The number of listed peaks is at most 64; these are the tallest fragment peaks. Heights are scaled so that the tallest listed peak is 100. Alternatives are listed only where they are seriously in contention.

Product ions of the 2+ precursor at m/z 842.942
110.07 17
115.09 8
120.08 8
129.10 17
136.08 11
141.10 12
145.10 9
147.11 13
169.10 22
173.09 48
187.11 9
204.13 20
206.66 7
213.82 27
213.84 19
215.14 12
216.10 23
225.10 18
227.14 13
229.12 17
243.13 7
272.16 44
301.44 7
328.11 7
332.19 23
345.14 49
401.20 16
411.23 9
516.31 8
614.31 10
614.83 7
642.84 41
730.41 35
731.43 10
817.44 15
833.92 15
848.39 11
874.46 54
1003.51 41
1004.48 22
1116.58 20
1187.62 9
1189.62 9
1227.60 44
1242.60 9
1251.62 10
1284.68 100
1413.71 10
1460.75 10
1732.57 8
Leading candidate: unknown
Observed mass: 1683.869 Da

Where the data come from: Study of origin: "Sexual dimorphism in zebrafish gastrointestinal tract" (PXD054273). Source species: Danio rerio. Recorded for this sample: material: gastrointestinal tract. Protease: trypsin. The peptide ions were fragmented by HCD; the mass spectrometer was Q Exactive HF.